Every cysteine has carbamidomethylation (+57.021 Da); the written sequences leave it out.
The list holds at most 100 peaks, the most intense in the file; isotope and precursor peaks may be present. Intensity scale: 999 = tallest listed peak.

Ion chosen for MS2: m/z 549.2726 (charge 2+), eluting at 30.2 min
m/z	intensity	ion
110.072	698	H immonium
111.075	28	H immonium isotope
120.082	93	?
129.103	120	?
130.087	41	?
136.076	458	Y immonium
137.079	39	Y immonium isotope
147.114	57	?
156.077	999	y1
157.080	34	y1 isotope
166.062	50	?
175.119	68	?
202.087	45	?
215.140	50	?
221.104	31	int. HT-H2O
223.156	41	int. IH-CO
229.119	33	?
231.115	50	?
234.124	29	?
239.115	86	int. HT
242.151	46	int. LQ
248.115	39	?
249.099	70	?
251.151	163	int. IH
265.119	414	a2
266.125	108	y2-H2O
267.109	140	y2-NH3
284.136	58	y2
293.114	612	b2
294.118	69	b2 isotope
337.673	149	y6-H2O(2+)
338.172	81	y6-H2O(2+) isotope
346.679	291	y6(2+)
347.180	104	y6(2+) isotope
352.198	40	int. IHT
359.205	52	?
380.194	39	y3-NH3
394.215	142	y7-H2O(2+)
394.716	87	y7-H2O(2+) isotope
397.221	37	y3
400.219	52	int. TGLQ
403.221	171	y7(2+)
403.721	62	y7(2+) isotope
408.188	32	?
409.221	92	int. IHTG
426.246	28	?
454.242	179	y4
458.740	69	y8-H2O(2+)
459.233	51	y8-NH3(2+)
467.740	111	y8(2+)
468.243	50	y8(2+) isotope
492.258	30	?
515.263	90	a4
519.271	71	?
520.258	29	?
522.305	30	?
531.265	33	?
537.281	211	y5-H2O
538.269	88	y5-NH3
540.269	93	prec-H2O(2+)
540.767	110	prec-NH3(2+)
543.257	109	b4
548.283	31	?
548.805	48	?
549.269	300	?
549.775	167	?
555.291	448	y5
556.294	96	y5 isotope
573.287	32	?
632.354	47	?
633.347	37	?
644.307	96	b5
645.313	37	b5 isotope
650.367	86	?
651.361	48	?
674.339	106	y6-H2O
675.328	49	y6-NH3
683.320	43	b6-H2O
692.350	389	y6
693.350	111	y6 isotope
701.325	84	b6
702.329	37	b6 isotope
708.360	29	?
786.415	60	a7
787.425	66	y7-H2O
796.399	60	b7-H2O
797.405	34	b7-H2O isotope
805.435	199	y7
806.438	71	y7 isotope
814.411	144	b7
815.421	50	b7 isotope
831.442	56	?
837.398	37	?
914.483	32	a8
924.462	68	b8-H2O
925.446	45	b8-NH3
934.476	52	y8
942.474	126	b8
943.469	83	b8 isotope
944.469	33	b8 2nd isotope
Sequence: YQ[Deamidated]IHTGLQH
Confidence: 99%
Other candidates: nothing close
Mods: deamidation on Q2 | Theoretical neutral mass: 1096.5302 Da | Mass error: +0.4 ppm | Measured neutral mass: 1096.531 Da | Residues the ladder does not order: none

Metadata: Sample organism: Homo sapiens. Fragmentation was done with HCD.